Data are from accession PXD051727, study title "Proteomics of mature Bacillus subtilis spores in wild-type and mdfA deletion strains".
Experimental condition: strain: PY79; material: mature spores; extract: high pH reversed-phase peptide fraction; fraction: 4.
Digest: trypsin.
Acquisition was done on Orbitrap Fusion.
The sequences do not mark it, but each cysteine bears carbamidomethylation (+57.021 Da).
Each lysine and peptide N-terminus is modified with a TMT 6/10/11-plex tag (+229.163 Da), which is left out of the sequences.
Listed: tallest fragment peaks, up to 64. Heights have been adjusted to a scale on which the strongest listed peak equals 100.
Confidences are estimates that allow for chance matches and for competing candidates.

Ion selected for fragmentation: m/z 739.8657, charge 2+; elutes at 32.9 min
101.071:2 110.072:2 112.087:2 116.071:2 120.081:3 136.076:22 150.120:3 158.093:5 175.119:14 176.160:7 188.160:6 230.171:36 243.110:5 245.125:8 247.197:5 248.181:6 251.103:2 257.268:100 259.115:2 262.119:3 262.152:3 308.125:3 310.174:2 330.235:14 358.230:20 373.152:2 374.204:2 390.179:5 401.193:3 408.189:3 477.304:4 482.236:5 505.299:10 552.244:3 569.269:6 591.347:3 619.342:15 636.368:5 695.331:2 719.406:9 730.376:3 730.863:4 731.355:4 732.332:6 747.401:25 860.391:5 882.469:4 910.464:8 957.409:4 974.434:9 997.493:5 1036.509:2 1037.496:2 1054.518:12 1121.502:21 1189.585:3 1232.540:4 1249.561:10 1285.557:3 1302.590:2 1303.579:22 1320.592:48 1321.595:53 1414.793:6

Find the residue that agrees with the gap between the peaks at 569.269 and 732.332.
The difference is 163.063, which corresponds to tyrosine (Y), residue mass 163.063.

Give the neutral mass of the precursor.
A neutral mass of 1477.717 Da follows from (m/z − 1.00728) × 2.

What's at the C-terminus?
That is arginine (R).

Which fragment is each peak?
175.119 y1 +R
262.152 y2 +S
482.236 y4 +GY
569.269 y5 +S
732.332 y6 +Y
860.391 y7 +Q
974.434 y8 +N
1121.502 y9 +F
358.230 b1 +Q
505.299 b2 +F
619.342 b3 +N
747.401 b4 +Q
910.464 b5 +Y
997.493 b6 +S
1054.518 b7 +G
158.093 y1-NH3
245.125 y2-NH3
408.189 y3-NH3
552.244 y5-NH3
957.409 y8-NH3
730.376 b4-NH3
1036.509 b7-H2O
1037.496 b7-NH3
330.235 a1
477.304 a2
591.347 a3
719.406 a4
882.469 a5
730.863 precursor-H2O^2
731.355 precursor-NH3^2
308.125 int YSG
390.179 int FNQ
101.071 Q immonium
112.087 R-NH3 immonium
120.081 F immonium
136.076 Y immonium
230.171 cleaved tag

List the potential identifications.
QFNQYSGYSR (confident)